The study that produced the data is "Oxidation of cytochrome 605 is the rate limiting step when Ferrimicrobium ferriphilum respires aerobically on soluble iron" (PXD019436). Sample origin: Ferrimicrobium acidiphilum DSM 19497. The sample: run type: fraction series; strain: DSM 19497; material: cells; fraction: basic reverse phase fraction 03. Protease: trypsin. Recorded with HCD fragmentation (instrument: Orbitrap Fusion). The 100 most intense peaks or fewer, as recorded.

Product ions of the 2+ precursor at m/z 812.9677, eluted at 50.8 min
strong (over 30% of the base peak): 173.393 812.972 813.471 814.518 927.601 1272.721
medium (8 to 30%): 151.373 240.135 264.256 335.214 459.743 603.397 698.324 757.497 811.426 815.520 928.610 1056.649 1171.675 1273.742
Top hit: [Gln->pyro-Glu]-QKITDEIGGLLSLVR
Confidence: 90%
Share of listed intensity explained: 55%; Protein's organism: Ferrimicrobium acidiphilum; Precursor neutral mass: 1623.921 Da
Peak labels: {"812.972": "precursor^2+", "813.471": "precursor^2+ M+1", "1272.721": "y12", "927.601": "y9", "1171.675": "y11", "1056.649": "y10", "240.135": "b2", "928.610": "y9 M+1", "757.497": "y7"}